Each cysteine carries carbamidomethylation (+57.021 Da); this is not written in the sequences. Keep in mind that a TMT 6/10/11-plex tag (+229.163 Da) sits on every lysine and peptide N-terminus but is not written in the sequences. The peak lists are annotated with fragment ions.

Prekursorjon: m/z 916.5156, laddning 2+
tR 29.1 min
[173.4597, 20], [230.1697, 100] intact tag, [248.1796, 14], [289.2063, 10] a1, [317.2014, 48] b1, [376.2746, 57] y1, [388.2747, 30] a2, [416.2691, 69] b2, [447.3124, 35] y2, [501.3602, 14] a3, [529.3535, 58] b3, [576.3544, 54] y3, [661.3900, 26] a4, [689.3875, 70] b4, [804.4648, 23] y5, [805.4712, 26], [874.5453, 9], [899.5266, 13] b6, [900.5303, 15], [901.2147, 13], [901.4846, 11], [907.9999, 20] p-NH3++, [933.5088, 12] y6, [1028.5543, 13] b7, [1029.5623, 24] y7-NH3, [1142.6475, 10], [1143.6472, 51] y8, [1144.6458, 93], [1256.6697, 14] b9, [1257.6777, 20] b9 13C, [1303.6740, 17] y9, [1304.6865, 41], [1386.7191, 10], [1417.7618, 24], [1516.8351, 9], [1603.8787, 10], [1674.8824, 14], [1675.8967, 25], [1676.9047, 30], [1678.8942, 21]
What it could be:
#1 SVICPLELDEAK, firm, 99%
Theoretical neutral mass: 1831.0167 Da
Precursor error: -0.0 ppm
Intensity explained: 66%
Bond coverage: 9 of 11
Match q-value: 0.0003

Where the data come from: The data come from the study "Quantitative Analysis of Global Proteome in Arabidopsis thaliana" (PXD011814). The sample comes from Arabidopsis thaliana. Enzymatic digestion was performed using trypsin. Fragmentation by HCD; spectra measured on Q Exactive.